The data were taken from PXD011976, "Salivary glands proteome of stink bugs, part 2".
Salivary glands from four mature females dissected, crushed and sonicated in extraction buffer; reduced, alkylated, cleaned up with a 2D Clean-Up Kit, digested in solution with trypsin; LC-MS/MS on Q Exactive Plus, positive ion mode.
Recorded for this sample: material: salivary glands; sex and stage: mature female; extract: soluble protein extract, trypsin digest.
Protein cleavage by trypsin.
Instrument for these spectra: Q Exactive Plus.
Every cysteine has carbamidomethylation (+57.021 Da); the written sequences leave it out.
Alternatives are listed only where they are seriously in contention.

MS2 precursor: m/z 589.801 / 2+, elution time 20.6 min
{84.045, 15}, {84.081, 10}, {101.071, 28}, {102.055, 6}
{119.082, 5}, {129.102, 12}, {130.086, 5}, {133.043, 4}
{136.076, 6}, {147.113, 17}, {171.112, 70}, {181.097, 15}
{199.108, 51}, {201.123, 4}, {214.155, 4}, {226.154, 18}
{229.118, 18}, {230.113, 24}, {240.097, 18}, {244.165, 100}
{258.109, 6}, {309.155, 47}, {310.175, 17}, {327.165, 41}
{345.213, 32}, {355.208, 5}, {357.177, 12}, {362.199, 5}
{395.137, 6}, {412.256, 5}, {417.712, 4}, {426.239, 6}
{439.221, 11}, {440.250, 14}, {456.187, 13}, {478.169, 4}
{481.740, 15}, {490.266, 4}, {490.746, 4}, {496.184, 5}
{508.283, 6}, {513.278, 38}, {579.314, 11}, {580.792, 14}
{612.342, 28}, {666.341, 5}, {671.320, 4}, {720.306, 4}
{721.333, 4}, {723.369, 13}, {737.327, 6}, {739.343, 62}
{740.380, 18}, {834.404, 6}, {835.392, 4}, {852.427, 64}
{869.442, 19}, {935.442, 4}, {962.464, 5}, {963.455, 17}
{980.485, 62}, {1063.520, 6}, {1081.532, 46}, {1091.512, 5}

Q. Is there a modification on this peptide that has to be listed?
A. Nope.

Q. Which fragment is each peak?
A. 147.113 y1; 244.165 y2; 345.213 y3; 579.314 y5; 739.343 y6; 852.427 y7; 980.485 y8; 490.746 y8++; 1081.532 y9; 199.108 b2; 327.165 b3; 440.250 b4; 671.320 b6; 129.102 y1-H2O; 130.086 y1-NH3; 226.154 y2-H2O; 490.266 y4-H2O; 721.333 y6-H2O; 417.712 y7-H2O++; 963.455 y8-NH3; 481.740 y8-H2O++; 1063.520 y9-H2O; 181.097 b2-H2O; 309.155 b3-H2O; 171.112 a2; 412.256 a4; 580.792 prec-H2O++; 230.113 int. TQ; 395.137 int. CAY; 496.184 int. CAYT; 84.045 Imm-Q-NH3; 84.081 Imm-K-NH3; 101.071 Imm-Q; 133.043 Imm-C(cam); 136.076 Imm-Y

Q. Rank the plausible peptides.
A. PTQICAYTPK
Match probability: 0.90

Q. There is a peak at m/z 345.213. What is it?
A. Peak at m/z 345.213, assigned y3: the last 3 residues (TPK), charge 1+.